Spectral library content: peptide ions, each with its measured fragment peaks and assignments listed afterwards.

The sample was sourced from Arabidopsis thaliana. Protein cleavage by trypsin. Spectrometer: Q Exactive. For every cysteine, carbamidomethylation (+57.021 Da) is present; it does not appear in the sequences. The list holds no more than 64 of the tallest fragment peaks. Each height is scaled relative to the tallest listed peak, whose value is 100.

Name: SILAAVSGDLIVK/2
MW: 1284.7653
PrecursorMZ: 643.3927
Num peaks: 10
456.2822 11 b5
472.3420 14
486.2588 17
585.3233 16
731.4310 96 y7
777.4166 28
830.5046 76 y8
901.5383 100 y9
972.5778 96 y10
1085.6611 56 y11
Estimated confidence: 0.99

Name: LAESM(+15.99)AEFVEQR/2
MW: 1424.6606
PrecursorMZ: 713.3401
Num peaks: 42
346.1117 12
356.1972 15
410.2370 12
417.1549 6
432.2323 23
440.2942 26
455.2703 10
481.2365 4
511.3265 6
515.7546 3
531.2899 17 y4
546.1904 3
556.7601 5 y9^2
572.3498 7
580.2722 5
629.3671 23
678.3611 51 y5
681.3367 11 parent-CH4SO^2
692.7239 3
705.3747 3
740.4008 10
751.3479 5
757.4253 8
769.3738 4
789.3824 6
807.4030 47 y6
828.4628 12
842.4609 5
878.4396 82 y7
915.4951 15
954.4905 7
957.4989 8
961.4758 18 y8-CH4SO
972.5140 100
1025.4755 18 y8
1048.5085 45 y9-CH4SO
1058.5326 12
1071.5814 22
1112.5081 47 y9
1159.5720 19
1177.5540 23 y10-CH4SO
1241.5439 25 y10
Estimated confidence: 0.99

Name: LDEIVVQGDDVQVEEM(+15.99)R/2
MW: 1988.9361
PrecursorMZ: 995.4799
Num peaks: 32
358.1594 43 b3
443.2603 10
451.1995 5 y3
457.2214 19
471.2455 20 b4
516.2438 3 y4-CH4SO
525.3000 4
542.3199 8 a5
556.2996 9
570.3124 16 b5
580.2418 10 y4
615.3130 3 y5-CH4SO
669.3867 6 b6
679.3133 6 y5
743.3732 5 y6-CH4SO
807.3707 8 y6
842.4418 9 y7-CH4SO
906.4370 11 y7
957.4707 9 y8-CH4SO
1021.4697 10 y8
1072.4954 8 y9-CH4SO
1129.5177 57 y10-CH4SO
1136.4937 9 y9
1193.5161 81 y10
1240.5504 28
1257.5768 51 y11-CH4SO
1304.5507 34 y11-NH3
1321.5789 76 y11
1356.6466 90 y12-CH4SO
1420.6440 100 y12
1455.7167 43 y13-CH4SO
1519.7095 49 y13
Estimated confidence: 0.99